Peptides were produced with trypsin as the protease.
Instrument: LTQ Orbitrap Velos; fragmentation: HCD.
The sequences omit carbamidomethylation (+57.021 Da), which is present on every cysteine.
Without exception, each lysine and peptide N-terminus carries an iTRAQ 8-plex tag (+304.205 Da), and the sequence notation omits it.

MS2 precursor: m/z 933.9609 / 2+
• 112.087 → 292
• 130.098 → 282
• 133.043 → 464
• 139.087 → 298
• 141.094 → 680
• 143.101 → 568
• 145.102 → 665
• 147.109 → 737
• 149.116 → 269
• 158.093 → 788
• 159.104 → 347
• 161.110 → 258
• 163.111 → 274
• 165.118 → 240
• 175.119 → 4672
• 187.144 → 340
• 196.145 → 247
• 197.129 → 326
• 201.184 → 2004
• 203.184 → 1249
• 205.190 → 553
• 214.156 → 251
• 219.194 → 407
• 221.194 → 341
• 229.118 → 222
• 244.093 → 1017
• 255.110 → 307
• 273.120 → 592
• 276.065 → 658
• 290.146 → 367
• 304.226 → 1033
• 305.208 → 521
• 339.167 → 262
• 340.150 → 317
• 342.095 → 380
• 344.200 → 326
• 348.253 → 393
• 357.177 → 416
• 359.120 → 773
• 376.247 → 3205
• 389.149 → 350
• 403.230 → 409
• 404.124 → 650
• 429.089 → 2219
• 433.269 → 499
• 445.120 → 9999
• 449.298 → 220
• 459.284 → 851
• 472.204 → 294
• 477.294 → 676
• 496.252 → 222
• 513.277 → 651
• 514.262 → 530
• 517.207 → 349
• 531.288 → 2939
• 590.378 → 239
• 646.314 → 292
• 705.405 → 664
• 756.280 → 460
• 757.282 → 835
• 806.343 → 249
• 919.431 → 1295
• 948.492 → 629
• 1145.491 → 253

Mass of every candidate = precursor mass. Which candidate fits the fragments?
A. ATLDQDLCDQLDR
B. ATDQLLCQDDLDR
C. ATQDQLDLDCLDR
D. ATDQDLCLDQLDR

The answer is A. The b and y ion matches total 12 for A, 5 for B, 5 for C and 9 for D.

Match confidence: confident
Peak assignments: 175.119 y1, 290.146 y2, 403.230 y3, 531.288 y4, 646.314 y5, 806.343 y6, 919.431 y7, 376.247 b1, 477.294 b2, 590.378 b3, 705.405 b4, 948.492 b6, 158.093 y1-NH3, 273.120 y2-NH3, 513.277 y4-H2O, 514.262 y4-NH3, 1145.491 y9-NH3, 459.284 b2-H2O, 348.253 a1, 449.298 a2, 357.177 internal-LDQ, 359.120 internal-DQD, 389.149 internal-DLC, 404.124 internal-CDQ, 472.204 internal-LDQD, 517.207 internal-QDLC, 112.087 imm. R-NH3, 133.043 imm. C(cam), 305.208 whole tag